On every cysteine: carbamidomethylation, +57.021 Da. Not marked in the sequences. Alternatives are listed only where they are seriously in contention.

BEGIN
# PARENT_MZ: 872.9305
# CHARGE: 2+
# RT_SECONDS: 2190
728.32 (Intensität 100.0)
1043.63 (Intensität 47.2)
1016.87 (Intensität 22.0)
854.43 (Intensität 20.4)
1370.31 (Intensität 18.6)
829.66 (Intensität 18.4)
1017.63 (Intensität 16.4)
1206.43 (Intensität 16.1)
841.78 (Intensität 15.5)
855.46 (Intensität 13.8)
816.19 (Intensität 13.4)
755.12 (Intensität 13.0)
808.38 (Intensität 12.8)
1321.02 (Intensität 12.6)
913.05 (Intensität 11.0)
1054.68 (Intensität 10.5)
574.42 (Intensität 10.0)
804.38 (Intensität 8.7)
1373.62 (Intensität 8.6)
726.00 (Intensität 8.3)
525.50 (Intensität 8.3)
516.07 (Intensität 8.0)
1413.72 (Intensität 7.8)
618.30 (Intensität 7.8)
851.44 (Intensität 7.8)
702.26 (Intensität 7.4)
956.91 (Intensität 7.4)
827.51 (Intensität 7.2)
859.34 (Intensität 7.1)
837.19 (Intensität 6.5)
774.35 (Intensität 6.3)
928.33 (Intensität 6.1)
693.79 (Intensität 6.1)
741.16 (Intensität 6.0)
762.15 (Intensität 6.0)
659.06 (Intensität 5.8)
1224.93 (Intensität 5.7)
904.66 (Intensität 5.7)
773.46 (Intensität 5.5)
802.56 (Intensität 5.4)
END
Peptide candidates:
1. LYFDYSDLPQQDLK - very strong, 99%
Mods: none
Mass error: +6.2 ppm
Backbone bonds with an ion: 4 of 13
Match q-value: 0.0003
Protein match: Peptidase M16 (FXB42_00345, A0A5D0WW53)
Residues: 558-571
Stretches of unproven order: L1-D4, S6-D7, P9-K14
Annotated peaks:
728.32: y6
841.78: y7
1043.63: y9
1206.43: y10
702.26: b5
726.00: y12-18(2+)

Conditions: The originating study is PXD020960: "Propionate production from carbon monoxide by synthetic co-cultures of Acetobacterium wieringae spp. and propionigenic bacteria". Species in the dataset: Acetobacterium wieringae and Anaerotignum neopropionicum DSM 3847. Experimental condition: strain: Acetobacterium wieringae strain JM + Anaerotignum neopropionicum DSM 3847; material: cell pellet; treatment: carbon monoxide with 20 mM acetate; medium: basal medium with 1 mM formate, 0.1 g/L yeast extract, 20 mM acetate, CO/N2/CO2 (50:30:20) headspace; time: day 4; extract: SDS lysate, in-gel trypsin digest; fraction: gel slice 1. Digestion was done with trypsin. Mass spectrometer: LTQ Orbitrap. Fragmentation method: CID. MS2 resolution: low (0.5 m/z tolerance).